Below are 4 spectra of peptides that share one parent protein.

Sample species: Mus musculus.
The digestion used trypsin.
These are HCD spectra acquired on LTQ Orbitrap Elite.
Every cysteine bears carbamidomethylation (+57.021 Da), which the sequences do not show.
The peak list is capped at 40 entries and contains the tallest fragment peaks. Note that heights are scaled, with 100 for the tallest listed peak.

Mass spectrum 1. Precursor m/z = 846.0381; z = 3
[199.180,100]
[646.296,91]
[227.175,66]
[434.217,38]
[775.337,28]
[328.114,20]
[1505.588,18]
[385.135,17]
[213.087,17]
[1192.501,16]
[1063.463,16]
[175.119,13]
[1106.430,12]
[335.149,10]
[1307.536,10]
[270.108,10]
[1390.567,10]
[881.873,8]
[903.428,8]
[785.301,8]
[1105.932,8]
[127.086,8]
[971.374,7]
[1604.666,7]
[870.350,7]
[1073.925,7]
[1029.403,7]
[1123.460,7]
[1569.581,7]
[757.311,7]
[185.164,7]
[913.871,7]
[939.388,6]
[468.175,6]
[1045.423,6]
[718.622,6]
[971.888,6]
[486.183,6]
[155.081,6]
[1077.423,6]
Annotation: y1 +R (175.119) | y2 +C (335.149) | y3 +V (434.217) | y5 +PD (646.296) | y6 +E (775.337) | y7 +K (903.428) | y8 +C (1063.463) | y9 +E (1192.501) | y10 +D (1307.536) | y12 +DM[Oxidation] (1569.581) | y12²⁺ (785.301) | y14²⁺ +AV (870.350) | y15²⁺ +S (913.871) | y16²⁺ +D (971.374) | y18²⁺ +PD (1077.423) | y19²⁺ +G (1105.932) | b2 +II (227.175) | y11-CH4SO (1390.567) | y12-CH4SO (1505.588) | y13-CH4SO (1604.666) | y15-CH4SO²⁺ (881.873) | y16-CH4SO²⁺ (939.388) | y18-CH4SO²⁺ (1045.423) | a2 (199.180) | int GP-CO (127.086) | int GP (155.081) | int PD (213.087) | int GPD (270.108) | int PDD (328.114) | int GPDD (385.135) | int PDDSA (486.183) | y19²⁺ 13C (1106.430)
Sequence: IIVGPDDSAVDM[Oxidation]DECKEPDVCR - very strong, 99%

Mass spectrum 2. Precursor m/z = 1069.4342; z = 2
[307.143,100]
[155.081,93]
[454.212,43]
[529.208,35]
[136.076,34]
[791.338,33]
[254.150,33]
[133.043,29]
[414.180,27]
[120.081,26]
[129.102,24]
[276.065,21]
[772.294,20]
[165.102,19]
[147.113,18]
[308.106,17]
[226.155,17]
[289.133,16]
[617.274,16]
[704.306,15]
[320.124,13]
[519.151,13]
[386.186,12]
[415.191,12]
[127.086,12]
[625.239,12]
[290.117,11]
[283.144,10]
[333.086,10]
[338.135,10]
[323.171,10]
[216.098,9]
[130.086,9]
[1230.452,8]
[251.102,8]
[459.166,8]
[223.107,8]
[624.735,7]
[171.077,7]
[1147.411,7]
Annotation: y1 +K (147.113) | y2 +C (307.143) | y3 +F (454.212) | y4 +Y (617.274) | y5 +S (704.306) | y6 +S (791.338) | b2 +PG (155.081) | b3 +V (254.150) | b4 +C (414.180) | b5 +D (529.208) | b8 +GGE (772.294) | b11 +CTN (1147.411) | y1-H2O (129.102) | y1-NH3 (130.086) | y2-H2O (289.133) | y2-NH3 (290.117) | b7-H2O (625.239) | b12-H2O (1230.452) | a2 (127.086) | a3 (226.155) | a4 (386.186) | int TN (216.098) | int SY-CO (223.107) | int SY (251.102) | int CD (276.065) | int FC (308.106) | int SSY-H2O (320.124) | int CDG (333.086) | int SSY (338.135) | F immonium (120.081) | C(cam) immonium (133.043) | Y immonium (136.076)
Sequence: PGVCDGGECTNTVSSYFCK - very strong, 99%

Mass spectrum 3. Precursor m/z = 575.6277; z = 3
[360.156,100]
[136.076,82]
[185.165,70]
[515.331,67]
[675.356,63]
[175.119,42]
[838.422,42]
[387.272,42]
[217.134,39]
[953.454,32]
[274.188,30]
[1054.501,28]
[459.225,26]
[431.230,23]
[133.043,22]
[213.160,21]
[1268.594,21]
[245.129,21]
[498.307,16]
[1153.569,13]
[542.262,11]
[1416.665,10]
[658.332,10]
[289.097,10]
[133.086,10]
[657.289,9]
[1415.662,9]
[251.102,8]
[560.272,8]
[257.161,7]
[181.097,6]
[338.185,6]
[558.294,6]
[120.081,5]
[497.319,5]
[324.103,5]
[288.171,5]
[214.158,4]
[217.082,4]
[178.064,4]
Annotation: y1 +R (175.119) | y2 +V (274.188) | y3 +L (387.272) | y4 +Q (515.331) | y5 +C (675.356) | y5²⁺ (338.185) | y6 +Y (838.422) | y7 +D (953.454) | y8 +T (1054.501) | y9 +V (1153.569) | y10 +N[Deamidated] (1268.594) | y11 +F (1415.662) | b2 +VL (213.160) | y2-NH3 (257.161) | y4-H2O (497.319) | y4-NH3 (498.307) | y5-NH3 (658.332) | a2 (185.165) | int TD (217.082) | int PF-CO (217.134) | int PF (245.129) | int CQ (289.097) | int YC (324.103) | int PFN[Deamidated] (360.156) | int PFN[Deamidated]V (459.225) | int PFN[Deamidated]VT (560.272) | F immonium (120.081) | C(cam) immonium (133.043) | Y immonium (136.076) | y11 13C (1416.665)
Sequence: VLPFN[Deamidated]VTDYCQLVR - very strong, 98%

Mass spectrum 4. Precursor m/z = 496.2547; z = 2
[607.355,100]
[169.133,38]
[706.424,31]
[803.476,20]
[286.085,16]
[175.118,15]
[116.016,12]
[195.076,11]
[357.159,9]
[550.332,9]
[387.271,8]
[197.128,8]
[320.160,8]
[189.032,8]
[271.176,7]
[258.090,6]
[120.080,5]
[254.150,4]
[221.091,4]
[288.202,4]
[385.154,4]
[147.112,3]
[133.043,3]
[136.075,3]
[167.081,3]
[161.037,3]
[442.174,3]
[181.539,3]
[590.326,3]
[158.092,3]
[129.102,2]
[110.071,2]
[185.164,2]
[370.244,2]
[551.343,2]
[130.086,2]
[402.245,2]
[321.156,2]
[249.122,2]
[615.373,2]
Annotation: y1 +R (175.118) | y2 +L (288.202) | y3 +V (387.271) | y4 +Y (550.332) | y5 +G (607.355) | y6 +V (706.424) | y7 +P (803.476) | y7²⁺ (402.245) | b1 +[Formyl]-C (189.032) | b2 +P (286.085) | b3 +V (385.154) | b4 +G (442.174) | y1-NH3 (158.092) | y2-NH3 (271.176) | y3-NH3 (370.244) | y5-NH3 (590.326) | a1 (161.037) | a2 (258.090) | a3 (357.159) | int PV-CO (169.133) | int PV (197.128) | int GY (221.091) | int PVG (254.150) | int VGY (320.160) | C(cam) immonium (133.043) | Y immonium (136.075)
Sequence: [Formyl]-CPVGYVLR - strong, 90%

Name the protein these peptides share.
Fibrillin-1 (Fbn1, Q61554).